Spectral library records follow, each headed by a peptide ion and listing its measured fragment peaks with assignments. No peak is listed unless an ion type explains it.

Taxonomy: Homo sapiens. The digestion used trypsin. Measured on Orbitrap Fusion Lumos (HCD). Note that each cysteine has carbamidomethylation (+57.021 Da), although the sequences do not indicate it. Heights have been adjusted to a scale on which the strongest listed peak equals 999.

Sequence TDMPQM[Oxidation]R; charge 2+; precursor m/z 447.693
101.071 45 Q immonium
104.052 544 M immonium
175.120 99 y(1)
189.086 361 a(2)
217.081 724 b(2)
226.118 62 internal PQ
274.135 258 y(4)++
322.154 46 y(2)
386.212 75 y(3)-CH4SO
450.205 54 y(3)
483.265 999 y(4)-CH4SO
547.265 534 y(4)
614.302 358 y(5)-CH4SO
678.304 80 y(5)
729.327 122 y(6)-CH4SO
793.330 72 y(6)
Confidence in the match: secure, 98%

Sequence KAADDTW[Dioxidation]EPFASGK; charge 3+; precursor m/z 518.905
186.122 65 y(2)-H2O
204.133 177 y(2)
271.176 62 b(3)
291.165 411 y(3)
303.666 302 y(6)++
316.166 116 internal PFA
362.202 456 y(4)
386.202 166 b(4)
483.224 69 b(5)-H2O
501.229 225 b(5)
509.271 314 y(5)
584.263 96 b(6)-H2O
588.318 58 y(6)-H2O
602.279 167 b(6)
606.322 999 y(6)
717.350 158 y(7)-H2O
735.367 106 y(7)
820.345 221 b(7)
949.392 138 b(8)
Confidence in the match: probable, 90%